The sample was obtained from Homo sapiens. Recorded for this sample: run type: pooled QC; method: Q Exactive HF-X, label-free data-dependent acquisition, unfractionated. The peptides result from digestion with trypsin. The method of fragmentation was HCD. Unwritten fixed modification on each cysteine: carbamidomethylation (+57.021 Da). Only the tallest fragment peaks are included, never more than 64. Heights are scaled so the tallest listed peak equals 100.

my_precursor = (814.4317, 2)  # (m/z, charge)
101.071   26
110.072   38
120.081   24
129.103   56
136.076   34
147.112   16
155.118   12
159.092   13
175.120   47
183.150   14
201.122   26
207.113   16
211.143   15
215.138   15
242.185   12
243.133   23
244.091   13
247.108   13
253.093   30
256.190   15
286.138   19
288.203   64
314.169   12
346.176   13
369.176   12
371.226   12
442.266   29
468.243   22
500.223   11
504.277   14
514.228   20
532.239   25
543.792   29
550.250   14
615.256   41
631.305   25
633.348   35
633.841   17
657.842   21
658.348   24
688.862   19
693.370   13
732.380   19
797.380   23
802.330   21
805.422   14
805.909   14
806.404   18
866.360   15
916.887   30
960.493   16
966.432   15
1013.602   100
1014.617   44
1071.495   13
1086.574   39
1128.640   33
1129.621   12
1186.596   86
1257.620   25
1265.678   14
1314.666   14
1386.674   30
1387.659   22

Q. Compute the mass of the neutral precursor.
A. Taking the proton mass 1.00728 off the m/z and then multiplying by 2 gives 1626.849 Da.

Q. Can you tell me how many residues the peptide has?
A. Its length is 14 residues.

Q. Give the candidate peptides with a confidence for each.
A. KLEAPELDLDSELR (secure)

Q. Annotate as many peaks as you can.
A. 175.12 -> y1, 242.19 -> b2, 288.20 -> y2, 314.17 -> LEA internal, 371.23 -> b3, 442.27 -> b4, 504.28 -> y4, 732.38 -> y6, 805.42 -> precursor-H2O(2+), 805.91 -> precursor-NH3(2+), 806.40 -> precursor-NH3(2+) isotope, 960.49 -> y8, 1186.60 -> y10, 1257.62 -> y11, 1386.67 -> y12

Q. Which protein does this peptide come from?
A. Titin (TTN, Q8WZ42), residues 24945 to 24958.